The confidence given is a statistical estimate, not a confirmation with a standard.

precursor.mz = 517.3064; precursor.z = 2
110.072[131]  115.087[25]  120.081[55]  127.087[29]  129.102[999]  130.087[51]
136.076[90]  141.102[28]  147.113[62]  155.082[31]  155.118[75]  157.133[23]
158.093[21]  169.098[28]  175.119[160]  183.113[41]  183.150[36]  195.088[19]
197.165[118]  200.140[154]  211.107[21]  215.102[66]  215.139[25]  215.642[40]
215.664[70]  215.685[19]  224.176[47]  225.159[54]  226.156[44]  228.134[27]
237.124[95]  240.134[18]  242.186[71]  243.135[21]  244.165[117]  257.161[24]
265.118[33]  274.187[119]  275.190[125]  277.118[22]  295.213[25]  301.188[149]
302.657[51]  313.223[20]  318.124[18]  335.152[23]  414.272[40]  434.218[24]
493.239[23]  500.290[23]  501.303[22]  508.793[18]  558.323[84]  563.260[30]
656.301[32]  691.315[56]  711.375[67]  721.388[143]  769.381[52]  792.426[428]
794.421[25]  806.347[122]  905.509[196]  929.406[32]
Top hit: KLAYGSLGPK (99%)
PTMs: none
Elemental formula: C48H80N12O13
Intensity explained: 54%
Taxon: Brachypodium distachyon
Observed mass: 1032.598 Da
Residues the ladder does not order: none
Peak identities: 129.102 = y1-H2O+, 130.087 = y1-NH3+, 136.076 = immonium Y, 147.113 = y1+, 224.176 = b2-H2O+, 225.159 = b2-NH3+, 226.156 = y2-H2O+, 242.186 = b2+, 244.165 = y2+, 295.213 = b3-H2O+, 301.188 = y3+, 313.223 = b3+, 414.272 = y4+, 501.303 = y5+, 508.793 = p-NH3++, 558.323 = y6+, 721.388 = y7+, 792.426 = y8+, 905.509 = y9+

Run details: This one is from Brachypodium distachyon. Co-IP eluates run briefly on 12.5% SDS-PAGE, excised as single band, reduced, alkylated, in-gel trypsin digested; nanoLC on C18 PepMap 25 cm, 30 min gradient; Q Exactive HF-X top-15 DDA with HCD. Conditions of this sample: material: leaf; health: healthy; extract: co-immunoprecipitation eluate, in-gel trypsin digest. The peptides come from proteins digested with trypsin. Ions fragmented via HCD.